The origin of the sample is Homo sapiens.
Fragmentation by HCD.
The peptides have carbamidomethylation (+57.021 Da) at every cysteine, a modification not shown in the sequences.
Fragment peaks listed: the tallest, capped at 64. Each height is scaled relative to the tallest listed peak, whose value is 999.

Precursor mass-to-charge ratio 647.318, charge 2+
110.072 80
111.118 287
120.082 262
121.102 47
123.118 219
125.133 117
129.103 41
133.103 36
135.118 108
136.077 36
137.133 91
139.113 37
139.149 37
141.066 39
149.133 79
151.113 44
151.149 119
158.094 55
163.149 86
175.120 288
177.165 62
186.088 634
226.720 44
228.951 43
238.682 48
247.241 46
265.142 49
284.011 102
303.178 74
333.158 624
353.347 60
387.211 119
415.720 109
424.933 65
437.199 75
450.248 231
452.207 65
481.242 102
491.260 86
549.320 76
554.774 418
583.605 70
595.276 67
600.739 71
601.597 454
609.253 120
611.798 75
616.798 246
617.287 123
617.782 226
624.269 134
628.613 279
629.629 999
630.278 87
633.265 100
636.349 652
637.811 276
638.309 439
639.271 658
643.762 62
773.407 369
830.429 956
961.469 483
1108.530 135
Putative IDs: {"ANFMGHSVFQR": "99%"}
Formula: C57H84N18O15S
Bond coverage: 10 of 10
Protein: Thyrotropin-releasing hormone-degrading ectoenzyme (TRHDE, Q9UKU6)
Protein's organism: Homo sapiens
Labelled peaks: 110.072 [immonium H], 120.082 [immonium F], 158.094 [a2+], 175.120 [y1+], 186.088 [b2+], 303.178 [y2+], 333.158 [b3+], 387.211 [y6++], 415.720 [y7++], 450.248 [y3+], 481.242 [y8++], 549.320 [y4+], 554.774 [y9++], 611.798 [y10++], 636.349 [y5+], 638.309 [prec-H2O++], 773.407 [y6+], 830.429 [y7+], 961.469 [y8+], 1108.530 [y9+]